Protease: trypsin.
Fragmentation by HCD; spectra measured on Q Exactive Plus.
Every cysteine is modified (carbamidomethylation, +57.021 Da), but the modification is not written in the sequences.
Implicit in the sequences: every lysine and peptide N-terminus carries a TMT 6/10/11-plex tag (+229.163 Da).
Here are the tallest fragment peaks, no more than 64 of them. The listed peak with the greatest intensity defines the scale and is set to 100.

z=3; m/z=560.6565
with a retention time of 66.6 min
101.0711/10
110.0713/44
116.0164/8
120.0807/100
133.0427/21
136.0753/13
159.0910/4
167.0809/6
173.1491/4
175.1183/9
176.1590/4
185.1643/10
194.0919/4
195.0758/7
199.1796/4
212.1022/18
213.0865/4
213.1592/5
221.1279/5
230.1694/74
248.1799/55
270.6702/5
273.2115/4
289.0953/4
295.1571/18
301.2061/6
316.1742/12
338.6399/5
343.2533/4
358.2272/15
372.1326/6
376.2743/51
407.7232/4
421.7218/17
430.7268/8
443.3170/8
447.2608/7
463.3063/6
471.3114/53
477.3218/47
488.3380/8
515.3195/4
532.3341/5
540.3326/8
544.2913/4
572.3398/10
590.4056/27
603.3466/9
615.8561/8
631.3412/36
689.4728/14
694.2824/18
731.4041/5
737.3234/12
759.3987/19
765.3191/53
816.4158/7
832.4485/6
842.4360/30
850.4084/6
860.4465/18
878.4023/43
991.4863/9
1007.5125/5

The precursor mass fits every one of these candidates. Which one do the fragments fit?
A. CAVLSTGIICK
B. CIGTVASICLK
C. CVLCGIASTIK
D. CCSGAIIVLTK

Answer: D

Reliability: very strong, 99%
Ions assigned: immonium C(cam) 133.0427, intact tag 230.1694, y1 376.2743, y2 477.3218, y3 590.4056, y4 689.4728, b4 694.2824, a5 737.3234, b5 765.3191, a6 850.4084, b6 878.4023, b7 991.4863